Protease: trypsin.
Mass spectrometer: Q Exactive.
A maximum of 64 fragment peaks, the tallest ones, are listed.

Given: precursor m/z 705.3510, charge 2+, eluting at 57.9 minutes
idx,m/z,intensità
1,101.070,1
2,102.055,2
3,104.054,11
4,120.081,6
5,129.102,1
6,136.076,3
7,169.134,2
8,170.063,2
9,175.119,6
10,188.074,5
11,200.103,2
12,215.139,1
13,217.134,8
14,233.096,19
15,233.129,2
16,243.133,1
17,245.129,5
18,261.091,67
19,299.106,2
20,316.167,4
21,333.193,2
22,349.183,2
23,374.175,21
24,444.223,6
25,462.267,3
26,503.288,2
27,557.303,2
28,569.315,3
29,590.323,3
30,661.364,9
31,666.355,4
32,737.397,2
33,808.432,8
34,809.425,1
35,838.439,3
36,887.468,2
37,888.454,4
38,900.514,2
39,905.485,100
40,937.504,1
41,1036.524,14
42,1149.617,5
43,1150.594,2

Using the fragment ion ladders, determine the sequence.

The precursor at m/z 705.3510 with charge 2+ has a neutral mass of 1408.687 Da.

From a start of water plus a proton (19.018), the y ions read from the C-terminal end:
y1 175.119: +156.101 = R
y3 349.183: +174.064 = a gap consistent with S + S
y4 462.267: +113.084 = L/I
y5 590.323: +128.056 = Q
y6 661.364: +71.041 = A
y7 808.432: +147.068 = F
y8 905.485: +97.053 = P
y9 1036.524: +131.039 = M
y10 1149.617: +113.093 = L/I
What remains between the final y ion and the whole peptide (MH+)? 260.08 = a gap that may be E + M (this step gives no order)

b series, N-terminal end first, starting from the mass of a proton (1.007):
b2 261.091: +260.084 = a gap that may be E + M (this step gives no order)
b3 374.175: +113.084 = L/I

These singly charged ions give only part of the sequence: (260.084 Da)LMPFAQL(174.064 Da)R. L is written for L/I.

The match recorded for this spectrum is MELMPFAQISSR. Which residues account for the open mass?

260.084 Da is ME, whose residues add up to 260.083.
174.064 Da is SS, whose residues add up to 174.064.
Calculated mass 1408.684 Da; observed 1408.687 Da.

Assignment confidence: near certain, 99%
Peak assignments:
ion	m/z
y8	905.49
b2	261.09
b3	374.18
a2	233.10
y9	1036.52
Imm-M	104.05
y6	661.36
int(PF-CO)	217.13
y7	808.43
y1	175.12
Imm-F	120.08
int(PFAQ)	444.22
int(PF)	245.13
y10	1149.62
int(PFA)	316.17
y8-NH3	888.45
y5	590.32
y4	462.27
y3	349.18
int(AQ)	200.10
Imm-E	102.06
y8-H2O	887.47
Imm-Q	101.07
int(EL)	243.13
int(EL-CO)	215.14